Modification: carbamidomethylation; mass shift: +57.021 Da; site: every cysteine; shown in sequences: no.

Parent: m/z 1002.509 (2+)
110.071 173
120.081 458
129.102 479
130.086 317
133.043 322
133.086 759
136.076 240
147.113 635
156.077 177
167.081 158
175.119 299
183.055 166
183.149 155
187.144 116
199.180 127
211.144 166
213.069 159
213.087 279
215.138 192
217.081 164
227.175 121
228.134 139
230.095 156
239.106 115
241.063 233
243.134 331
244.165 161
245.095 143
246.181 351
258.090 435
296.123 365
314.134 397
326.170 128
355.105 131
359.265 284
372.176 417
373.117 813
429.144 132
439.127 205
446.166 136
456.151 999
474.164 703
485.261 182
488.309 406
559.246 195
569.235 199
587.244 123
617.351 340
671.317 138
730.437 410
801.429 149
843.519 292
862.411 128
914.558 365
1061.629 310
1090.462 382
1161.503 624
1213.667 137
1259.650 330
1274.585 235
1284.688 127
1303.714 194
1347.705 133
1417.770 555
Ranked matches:
1. CPDTINNQFALLEELVK (0.99)
Formula: C88H142N22O29S
Explained intensity: 73%
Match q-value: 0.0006
Observed mass: 2003.003 Da
Stretches of unproven order: C1-P2, N7-Q8
Fragment assignments: y1+ (147.113) | y2+ (246.181) | y3+ (359.265) | y4+ (488.309) | y5+ (617.351) | y6+ (730.437) | y7+ (843.519) | y8+ (914.558) | y9+ (1061.629) | y11+ (1303.714) | y12+ (1417.770) | b2+ (258.090) | b3+ (373.117) | b4+ (474.164) | b5+ (587.244) | b9+ (1090.462) | b10+ (1161.503) | b11+ (1274.585) | y1-H2O+ (129.102) | y1-NH3+ (130.086) | b3-H2O+ (355.105) | b4-H2O+ (456.151) | b5-H2O+ (569.235) | a1+ (133.043) | a2+ (230.095) | TI-CO internal (187.144) | LL-CO internal (199.180) | PD internal (213.087) | TI internal (215.138) | DT internal (217.081) | LL internal (227.175) | IN internal (228.134) | LE internal (243.134) | PDT-H2O internal (296.123) | PDT internal (314.134) | LEE internal (372.176) | LLEE internal (485.261) | F immonium (120.081)

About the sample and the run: The study's record names Spodoptera frugiperda and Trichoplusia ni. Sample details: strain: Sf21; material: cells; extract: tryptic peptides, high pH reversed-phase prefractionated; method: MaxQuant Andromeda peak list, HCD FTMS. Digest: trypsin. Fragment peaks have been charge-reduced to 1+ wherever their charge could be determined.